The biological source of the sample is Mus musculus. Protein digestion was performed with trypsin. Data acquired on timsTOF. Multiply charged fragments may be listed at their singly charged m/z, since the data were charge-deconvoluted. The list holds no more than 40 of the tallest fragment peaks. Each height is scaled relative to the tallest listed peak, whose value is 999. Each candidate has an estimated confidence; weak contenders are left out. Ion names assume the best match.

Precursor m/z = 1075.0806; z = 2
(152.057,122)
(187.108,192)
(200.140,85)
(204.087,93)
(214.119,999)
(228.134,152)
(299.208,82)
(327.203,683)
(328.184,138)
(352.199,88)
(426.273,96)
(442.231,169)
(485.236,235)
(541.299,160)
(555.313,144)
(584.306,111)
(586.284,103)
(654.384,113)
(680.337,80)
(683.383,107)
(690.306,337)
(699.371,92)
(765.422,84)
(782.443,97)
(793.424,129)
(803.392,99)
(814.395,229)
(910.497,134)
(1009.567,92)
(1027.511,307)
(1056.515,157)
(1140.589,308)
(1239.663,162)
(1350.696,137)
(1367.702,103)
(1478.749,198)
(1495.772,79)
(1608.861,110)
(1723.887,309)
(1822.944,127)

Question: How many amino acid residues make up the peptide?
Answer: It has 19 residues.

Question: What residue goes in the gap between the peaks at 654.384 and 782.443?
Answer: The difference is 128.059, which corresponds to glutamine (Q), residue mass 128.059.

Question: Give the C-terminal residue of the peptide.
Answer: S (serine).

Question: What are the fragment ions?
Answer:
ion	m/z
y4	485.24
y5 +T	586.28
y6 +L	699.37
y7 +D	814.40
y9 +NV	1027.51
y10 +I	1140.59
y11 +V	1239.66
y13 +QQ	1495.77
y14 +L	1608.86
y15 +D	1723.89
y16 +V	1822.94
b2 +VN	214.12
b3 +I	327.20
b4 +V	426.27
b5 +D	541.30
b6 +L	654.38
b7 +Q	782.44
b8 +Q	910.50
b9 +V	1009.57
y12-NH3	1350.70
y13-NH3	1478.75
b7-NH3	765.42
a3	299.21
int NI-CO	200.14
int NI	228.13
int LTH	352.20
int NIVD	442.23

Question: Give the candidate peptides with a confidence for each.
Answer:
#1 VNIVDLQQVINVDLTHIES	99%

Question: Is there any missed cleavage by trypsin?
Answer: Zero missed sites.